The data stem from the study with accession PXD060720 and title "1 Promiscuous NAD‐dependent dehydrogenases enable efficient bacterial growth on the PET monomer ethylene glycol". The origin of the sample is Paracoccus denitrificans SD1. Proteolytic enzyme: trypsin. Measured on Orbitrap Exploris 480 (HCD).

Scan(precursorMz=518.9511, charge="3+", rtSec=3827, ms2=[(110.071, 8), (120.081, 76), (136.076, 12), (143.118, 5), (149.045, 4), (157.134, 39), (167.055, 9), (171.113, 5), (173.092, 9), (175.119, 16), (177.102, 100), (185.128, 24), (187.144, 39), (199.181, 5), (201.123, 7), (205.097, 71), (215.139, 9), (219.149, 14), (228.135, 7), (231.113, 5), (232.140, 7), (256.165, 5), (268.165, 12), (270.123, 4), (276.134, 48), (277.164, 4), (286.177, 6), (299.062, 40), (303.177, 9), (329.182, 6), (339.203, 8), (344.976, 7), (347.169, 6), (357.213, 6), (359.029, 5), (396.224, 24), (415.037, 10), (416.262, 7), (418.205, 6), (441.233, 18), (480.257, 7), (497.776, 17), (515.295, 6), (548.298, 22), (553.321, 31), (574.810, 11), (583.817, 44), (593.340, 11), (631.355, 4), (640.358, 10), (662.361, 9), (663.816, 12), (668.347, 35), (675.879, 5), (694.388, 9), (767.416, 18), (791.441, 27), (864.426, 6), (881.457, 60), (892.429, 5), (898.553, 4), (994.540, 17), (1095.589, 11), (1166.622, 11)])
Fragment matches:
- imm. H, 110.07
- imm. F, 120.08
- internal AI-CO, 157.13
- internal AT, 173.09
- y1, 175.12
- a2, 177.10
- internal AI, 185.13
- internal TI-CO, 187.14
- b2, 205.10
- internal TI, 215.14
- internal IN, 228.14
- internal AIA, 256.17
- internal IAT-H2O, 268.17
- b3, 276.13
- y4^2+, 277.16
- internal IAT, 286.18
- y2, 303.18
- internal TIN, 329.18
- internal AIAT, 357.21
- y3, 416.26
- y7^2+, 441.23
- y8^2+, 497.78
- y9^2+, 548.30
- y4, 553.32
- y10-H2O^2+, 574.81
- y10^2+, 583.82
- y11-H2O^2+, 631.36
- y11^2+, 640.36
- y5, 668.35
- y12^2+, 675.88
- y6, 767.42
- y7-NH3, 864.43
- y7, 881.46
- y8, 994.54
- y9, 1095.59
- y10, 1166.62
Candidate: GFAIATINVDHLQR [99%]
Bonds covered: 12 of 13
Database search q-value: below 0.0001
Organism: Paracoccus denitrificans
Observed mass: 1553.831 Da